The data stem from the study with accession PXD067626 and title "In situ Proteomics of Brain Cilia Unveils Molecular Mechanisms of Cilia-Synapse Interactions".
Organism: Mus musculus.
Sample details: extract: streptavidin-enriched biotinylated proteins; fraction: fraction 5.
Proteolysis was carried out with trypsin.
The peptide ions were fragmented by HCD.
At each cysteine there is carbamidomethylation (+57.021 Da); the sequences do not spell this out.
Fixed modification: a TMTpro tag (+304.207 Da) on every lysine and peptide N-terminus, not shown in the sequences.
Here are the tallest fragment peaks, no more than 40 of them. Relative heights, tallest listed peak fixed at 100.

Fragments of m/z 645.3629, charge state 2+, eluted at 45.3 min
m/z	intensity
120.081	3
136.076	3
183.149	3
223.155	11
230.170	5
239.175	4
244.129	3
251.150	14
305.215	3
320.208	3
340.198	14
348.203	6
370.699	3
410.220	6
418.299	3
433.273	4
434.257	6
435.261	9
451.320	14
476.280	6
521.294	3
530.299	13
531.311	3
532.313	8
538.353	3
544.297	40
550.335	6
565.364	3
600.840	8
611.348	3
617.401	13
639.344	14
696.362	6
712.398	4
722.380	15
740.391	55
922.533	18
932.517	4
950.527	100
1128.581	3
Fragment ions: 340.198: y3 +HIA, 550.335: y5 +PL, 476.280: b2 +NG, 639.344: b3 +Y, 740.391: b4 +T, 950.527: b6 +PL, 544.297: b7++ +H, 600.840: b8++ +I, 722.380: b4-H2O, 932.517: b6-H2O, 611.348: a3, 712.398: a4, 922.533: a6, 223.155: internal-LH-CO, 251.150: internal-LH, 348.203: internal-PLH, 136.076: immonium Y, 305.215: intact tag
Leading candidate: NGYTPLHIA
Confidence: very strong
Calculated mass: 1288.7100 Da
Error: +0.9 ppm
Matched intensity: 73%
Bond coverage: 6 of 8
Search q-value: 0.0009
Cleavage: one end was not made by the enzyme